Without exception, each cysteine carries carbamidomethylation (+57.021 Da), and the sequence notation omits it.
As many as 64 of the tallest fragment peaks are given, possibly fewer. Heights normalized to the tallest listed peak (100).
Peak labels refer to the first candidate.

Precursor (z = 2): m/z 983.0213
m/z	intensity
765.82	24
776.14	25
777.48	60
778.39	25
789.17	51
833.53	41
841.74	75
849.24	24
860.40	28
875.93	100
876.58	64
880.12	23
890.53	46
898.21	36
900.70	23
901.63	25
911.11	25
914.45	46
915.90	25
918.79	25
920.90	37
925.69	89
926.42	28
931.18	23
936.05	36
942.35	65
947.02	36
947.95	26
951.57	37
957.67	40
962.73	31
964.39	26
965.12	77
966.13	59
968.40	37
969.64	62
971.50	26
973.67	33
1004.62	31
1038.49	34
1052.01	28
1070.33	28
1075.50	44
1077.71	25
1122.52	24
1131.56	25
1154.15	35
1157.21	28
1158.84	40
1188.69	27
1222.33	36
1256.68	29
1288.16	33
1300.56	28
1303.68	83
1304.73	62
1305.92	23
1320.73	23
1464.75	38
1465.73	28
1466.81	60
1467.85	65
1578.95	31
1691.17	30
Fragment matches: 777.48 = y6, 890.53 = y7, 1131.56 = y9, 1303.68 = y11, 1466.81 = y12, 841.74 = y14++, 1075.50 = b10, 1188.69 = b11, 1464.75 = b13, 778.39 = y6 iso1, 1304.73 = y11 iso1, 1465.73 = b13 iso1, 1467.85 = y12 iso1
Potential peptides:
1) AIVSQYGDQIIEM[Oxidation]LLQK	0.99
Modified residues: oxidation on M13
Formula: C87H145N21O28S
Monoisotopic mass: 1964.0289 Da
Bond coverage: 7 of 16
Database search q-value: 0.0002
Neutral mass: 1964.028 Da
Order not shown by the fragments: A1-V3, S4-Q5, G7-D8, Q9-I10, E12-M13, L14-K17

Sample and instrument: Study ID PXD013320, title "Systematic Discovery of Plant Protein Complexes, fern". The sample analysed here came from Ceratopteris richardii. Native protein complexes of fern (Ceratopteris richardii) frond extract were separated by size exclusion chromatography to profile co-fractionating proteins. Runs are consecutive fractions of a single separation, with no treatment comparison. The sample: run type: fraction series; material: frond extract; extract: native extract, size exclusion chromatography. Digestion: trypsin. Analysis was carried out on Orbitrap Fusion. The fragment scans are low resolution (about ±0.5 m/z).